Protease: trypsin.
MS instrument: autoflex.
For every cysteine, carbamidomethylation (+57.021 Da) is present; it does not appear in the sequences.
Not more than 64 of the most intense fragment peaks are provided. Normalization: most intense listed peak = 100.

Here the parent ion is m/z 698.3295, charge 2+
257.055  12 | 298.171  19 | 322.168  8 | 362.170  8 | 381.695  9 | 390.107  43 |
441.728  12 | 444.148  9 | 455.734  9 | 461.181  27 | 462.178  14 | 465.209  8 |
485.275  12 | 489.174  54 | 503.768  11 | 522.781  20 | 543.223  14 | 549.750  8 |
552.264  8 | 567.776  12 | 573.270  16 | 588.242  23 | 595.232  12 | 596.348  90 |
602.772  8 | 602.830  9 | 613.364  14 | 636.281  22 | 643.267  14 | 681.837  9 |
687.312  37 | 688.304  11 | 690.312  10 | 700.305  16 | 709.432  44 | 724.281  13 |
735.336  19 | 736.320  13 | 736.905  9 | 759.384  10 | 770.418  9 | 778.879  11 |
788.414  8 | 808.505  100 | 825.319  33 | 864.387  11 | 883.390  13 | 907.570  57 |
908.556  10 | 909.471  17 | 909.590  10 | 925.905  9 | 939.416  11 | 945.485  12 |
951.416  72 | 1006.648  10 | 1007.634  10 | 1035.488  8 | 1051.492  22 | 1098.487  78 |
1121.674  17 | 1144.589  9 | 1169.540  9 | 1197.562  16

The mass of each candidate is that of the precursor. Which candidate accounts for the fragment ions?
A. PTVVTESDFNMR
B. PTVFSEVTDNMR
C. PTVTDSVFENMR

The peptide is PTVFSEVTDNMR (B). b and y ions matched in the spectrum: 4 for A, 8 for B and 4 for C.

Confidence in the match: 0.99
Labelled peaks: 298.171 b3 | 549.750 y9^2 | 636.281 y5 | 735.336 y6 | 864.387 y7 | 951.416 y8 | 1098.487 y9 | 1197.562 y10